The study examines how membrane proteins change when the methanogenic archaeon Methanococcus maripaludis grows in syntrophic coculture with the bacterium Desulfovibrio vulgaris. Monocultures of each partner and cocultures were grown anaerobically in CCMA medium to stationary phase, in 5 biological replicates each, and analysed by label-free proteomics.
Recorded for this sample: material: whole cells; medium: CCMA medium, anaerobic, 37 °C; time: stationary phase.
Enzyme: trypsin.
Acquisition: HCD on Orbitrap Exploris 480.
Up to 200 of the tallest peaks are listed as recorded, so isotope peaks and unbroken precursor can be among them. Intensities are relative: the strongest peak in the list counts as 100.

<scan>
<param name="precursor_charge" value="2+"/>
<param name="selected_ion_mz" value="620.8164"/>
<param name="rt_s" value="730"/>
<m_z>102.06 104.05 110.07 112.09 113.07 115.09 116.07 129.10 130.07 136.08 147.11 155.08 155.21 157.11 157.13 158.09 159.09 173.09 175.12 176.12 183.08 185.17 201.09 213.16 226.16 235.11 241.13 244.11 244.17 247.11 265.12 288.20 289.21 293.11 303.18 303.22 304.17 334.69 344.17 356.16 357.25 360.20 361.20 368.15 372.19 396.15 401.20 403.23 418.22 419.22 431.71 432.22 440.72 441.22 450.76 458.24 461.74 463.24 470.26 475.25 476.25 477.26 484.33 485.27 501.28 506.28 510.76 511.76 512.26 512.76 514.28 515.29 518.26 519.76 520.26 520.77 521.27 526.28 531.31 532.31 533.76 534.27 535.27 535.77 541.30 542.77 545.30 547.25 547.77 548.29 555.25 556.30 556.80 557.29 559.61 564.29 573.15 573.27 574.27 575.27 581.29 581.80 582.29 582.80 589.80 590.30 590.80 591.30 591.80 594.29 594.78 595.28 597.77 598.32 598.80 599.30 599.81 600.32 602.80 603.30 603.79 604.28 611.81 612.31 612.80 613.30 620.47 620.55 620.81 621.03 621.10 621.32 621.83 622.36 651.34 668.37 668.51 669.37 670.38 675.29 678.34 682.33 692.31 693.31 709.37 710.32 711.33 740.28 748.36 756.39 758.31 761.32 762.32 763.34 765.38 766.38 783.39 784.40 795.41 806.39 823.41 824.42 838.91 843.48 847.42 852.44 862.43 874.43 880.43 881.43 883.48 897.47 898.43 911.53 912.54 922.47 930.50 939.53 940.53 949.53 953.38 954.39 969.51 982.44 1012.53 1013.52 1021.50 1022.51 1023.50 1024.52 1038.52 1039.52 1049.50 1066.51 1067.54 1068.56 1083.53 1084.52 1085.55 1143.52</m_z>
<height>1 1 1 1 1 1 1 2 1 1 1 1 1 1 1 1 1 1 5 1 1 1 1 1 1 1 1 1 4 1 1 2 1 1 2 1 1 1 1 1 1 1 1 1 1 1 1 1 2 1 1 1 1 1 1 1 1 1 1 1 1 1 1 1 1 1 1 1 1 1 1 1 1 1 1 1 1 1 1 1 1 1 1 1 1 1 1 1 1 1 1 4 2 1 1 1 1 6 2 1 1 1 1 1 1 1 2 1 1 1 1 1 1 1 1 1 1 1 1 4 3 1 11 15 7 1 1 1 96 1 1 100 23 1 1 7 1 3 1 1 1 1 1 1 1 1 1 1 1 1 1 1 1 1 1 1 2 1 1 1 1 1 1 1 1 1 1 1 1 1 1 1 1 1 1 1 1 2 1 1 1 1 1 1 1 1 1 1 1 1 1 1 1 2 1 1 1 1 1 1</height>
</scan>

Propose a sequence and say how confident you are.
{"EATRDHLGWR": 0.99}

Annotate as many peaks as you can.
102.06 a1, 110.07 H immonium, 112.09 R-NH3 immonium, 157.11 y1-H2O, 158.09 y1-NH3, 159.09 W immonium, 173.09 a2, 175.12 y1, 176.12 y1 isotope, 183.08 b2-H2O, 201.09 b2, 244.11 internal GW, 334.69 y5 2+, 344.17 y2-NH3, 361.20 y2, 401.20 y3-NH3, 418.22 y3, 419.22 y3 isotope, 431.71 b8-H2O 2+, 440.72 b8 2+, 441.22 b8 2+ isotope, 458.24 b4, 461.74 y7-NH3 2+, 512.26 y8-NH3 2+, 512.76 y8-NH3 2+ isotope, 514.28 y4-NH3, 531.31 y4, 532.31 y4 isotope, 533.76 b9 2+, 534.27 b9 2+ isotope, 555.25 b5-H2O, 556.30 y9 2+, 556.80 y9 2+ isotope, 573.27 b5, 574.27 b5 isotope, 575.27 b5 2nd isotope, 611.81 precursor-H2O 2+, 612.31 precursor-NH3 2+, 612.80 precursor-NH3 2+ isotope, 613.30 precursor-NH3 2+ 2nd isotope, 620.81 precursor 2+, 621.32 precursor 2+ isotope, 651.34 y5-NH3, 668.37 y5, 669.37 y5 isotope, 670.38 y5 2nd isotope, 682.33 a6, 692.31 b6-H2O, 710.32 b6, 711.33 b6 isotope, 765.38 y6-H2O, 766.38 y6-H2O isotope, 783.39 y6, 784.40 y6 isotope, 795.41 a7, 823.41 b7, 852.44 a8, 862.43 b8-H2O, 880.43 b8, 881.43 b8 isotope, 922.47 y7-NH3, 1038.52 a9, 1039.52 a9 isotope, 1066.51 b9